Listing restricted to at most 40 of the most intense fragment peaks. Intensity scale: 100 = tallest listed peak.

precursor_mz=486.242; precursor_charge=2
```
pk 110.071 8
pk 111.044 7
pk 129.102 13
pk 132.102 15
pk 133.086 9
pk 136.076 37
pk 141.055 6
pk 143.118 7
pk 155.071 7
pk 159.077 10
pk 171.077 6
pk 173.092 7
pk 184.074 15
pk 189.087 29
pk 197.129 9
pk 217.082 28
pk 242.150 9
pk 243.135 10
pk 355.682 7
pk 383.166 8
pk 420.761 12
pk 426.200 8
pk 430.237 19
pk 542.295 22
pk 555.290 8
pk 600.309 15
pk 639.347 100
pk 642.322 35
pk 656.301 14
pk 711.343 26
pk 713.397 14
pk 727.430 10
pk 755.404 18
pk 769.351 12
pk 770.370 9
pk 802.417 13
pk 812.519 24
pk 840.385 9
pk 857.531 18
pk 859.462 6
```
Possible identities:
  SELSSAHQL (99%)
Mods: none; Chemical formula: C40H66N12O16; Share of listed intensity explained: 28%; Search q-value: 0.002; Source protein: Mastermind-like protein 1 (MAML1, Q92585); Residues: 391-399
Explained peaks: y1 (132.102), y5 (555.290), y6 (642.322), y7 (755.404), b2 (217.082), b8 (840.385), y2-H2O (242.150), y2-NH3 (243.135), a2 (189.087), int SSAH (383.166), Imm-H (110.071)

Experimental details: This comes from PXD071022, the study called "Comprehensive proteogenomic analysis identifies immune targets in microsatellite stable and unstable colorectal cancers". The sample comes from Homo sapiens. Recorded for this sample: material: primary tumor tissue (large intestine); clinical group: colorectal adenocarcinoma; extract: HLA class I peptides (W6/32 immunoprecipitation). The experiment did not involve protease digestion of the sample. Tandem mass spectra were obtained on Orbitrap Ascend.